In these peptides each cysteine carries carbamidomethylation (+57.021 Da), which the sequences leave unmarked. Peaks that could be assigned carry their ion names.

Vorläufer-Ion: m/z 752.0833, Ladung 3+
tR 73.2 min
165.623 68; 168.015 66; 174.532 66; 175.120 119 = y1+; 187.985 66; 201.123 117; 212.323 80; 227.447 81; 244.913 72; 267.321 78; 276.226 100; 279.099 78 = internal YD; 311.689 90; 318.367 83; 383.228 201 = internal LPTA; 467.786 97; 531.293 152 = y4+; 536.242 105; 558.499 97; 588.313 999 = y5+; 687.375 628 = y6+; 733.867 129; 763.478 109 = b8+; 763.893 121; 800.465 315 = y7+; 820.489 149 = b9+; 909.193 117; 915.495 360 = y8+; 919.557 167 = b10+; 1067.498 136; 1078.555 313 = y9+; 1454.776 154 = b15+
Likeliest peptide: GPLPTAIIGVSGIYDLVGLNER
Chance of being right: 0.90
Mods: none; Calculated mass: 2253.2369 Da; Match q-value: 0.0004; Protein: Kynurenine formamidase (FUG_LOCUS122243, A0A2H3HJ53); Organism: Gibberella zeae; Measured neutral mass: 2253.228 Da; Order taken from the database: G1-I8, S11-I13, L19-E21

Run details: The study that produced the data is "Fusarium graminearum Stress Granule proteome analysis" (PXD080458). Organism of origin: Fusarium graminearum. Experimental condition: extract: stress granule-enriched fraction. Cleaved with trypsin. The mass spectrometer used for acquisition was Q Exactive.